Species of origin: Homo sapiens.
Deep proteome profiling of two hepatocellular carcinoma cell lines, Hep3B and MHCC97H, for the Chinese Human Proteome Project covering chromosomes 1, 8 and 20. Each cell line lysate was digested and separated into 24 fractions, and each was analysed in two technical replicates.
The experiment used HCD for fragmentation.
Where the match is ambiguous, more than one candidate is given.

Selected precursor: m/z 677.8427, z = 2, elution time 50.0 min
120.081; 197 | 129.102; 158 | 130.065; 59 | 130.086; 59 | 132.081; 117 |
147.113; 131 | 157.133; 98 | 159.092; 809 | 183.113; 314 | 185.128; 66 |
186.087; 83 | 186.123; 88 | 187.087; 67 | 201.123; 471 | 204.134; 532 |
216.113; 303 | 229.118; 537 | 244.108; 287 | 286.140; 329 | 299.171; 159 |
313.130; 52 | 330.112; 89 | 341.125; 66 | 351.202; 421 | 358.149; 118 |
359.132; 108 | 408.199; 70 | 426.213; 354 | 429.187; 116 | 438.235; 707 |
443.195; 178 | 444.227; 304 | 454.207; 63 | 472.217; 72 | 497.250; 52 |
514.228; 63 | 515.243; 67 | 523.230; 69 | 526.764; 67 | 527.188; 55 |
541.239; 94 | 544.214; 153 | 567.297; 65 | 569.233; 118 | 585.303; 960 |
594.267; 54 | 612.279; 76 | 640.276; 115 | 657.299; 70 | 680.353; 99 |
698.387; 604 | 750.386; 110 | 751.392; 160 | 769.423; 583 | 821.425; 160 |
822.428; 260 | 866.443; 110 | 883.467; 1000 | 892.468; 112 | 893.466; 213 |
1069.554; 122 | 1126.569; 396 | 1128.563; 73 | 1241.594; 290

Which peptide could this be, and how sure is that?
LDGWNAIFSFGK [99%]

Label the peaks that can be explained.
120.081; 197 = F immonium | 129.102; 158 = y1-H2O | 130.065; 59 = ? | 130.086; 59 = y1-NH3 | 132.081; 117 = ? |
147.113; 131 = y1 | 157.133; 98 = internal-AI-CO | 159.092; 809 = W immonium | 183.113; 314 = ? | 185.128; 66 = internal-AI |
186.087; 83 = internal-NA | 186.123; 88 = y2-H2O | 187.087; 67 = ? | 201.123; 471 = a2 | 204.134; 532 = y2 |
216.113; 303 = internal-GW-CO | 229.118; 537 = b2 | 244.108; 287 = internal-GW | 286.140; 329 = b3 | 299.171; 159 = internal-NAI |
313.130; 52 = ? | 330.112; 89 = ? | 341.125; 66 = ? | 351.202; 421 = y3 | 358.149; 118 = internal-GWN |
359.132; 108 = internal-DGW | 408.199; 70 = ? | 426.213; 354 = ? | 429.187; 116 = internal-GWNA | 438.235; 707 = y4 |
443.195; 178 = ? | 444.227; 304 = a4 | 454.207; 63 = b4-H2O | 472.217; 72 = b4 | 497.250; 52 = ? |
514.228; 63 = ? | 515.243; 67 = ? | 523.230; 69 = ? | 526.764; 67 = y9-NH3++ | 527.188; 55 = ? |
541.239; 94 = ? | 544.214; 153 = ? | 567.297; 65 = y5-H2O | 569.233; 118 = b5-NH3 | 585.303; 960 = y5 |
594.267; 54 = ? | 612.279; 76 = ? | 640.276; 115 = b6-NH3 | 657.299; 70 = b6 | 680.353; 99 = ? |
698.387; 604 = y6 | 750.386; 110 = ? | 751.392; 160 = ? | 769.423; 583 = y7 | 821.425; 160 = ? |
822.428; 260 = ? | 866.443; 110 = y8-NH3 | 883.467; 1000 = y8 | 892.468; 112 = ? | 893.466; 213 = ? |
1069.554; 122 = y9 | 1126.569; 396 = y10 | 1128.563; 73 = ? | 1241.594; 290 = y11

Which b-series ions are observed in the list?
b2, b3, b4 and b6.

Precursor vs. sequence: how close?
A theoretical m/z of 677.8431 puts the error at -0.7 ppm.

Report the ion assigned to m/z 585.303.
It is y5 at m/z 585.303: the last 5 residues (FSFGK), charge 1+.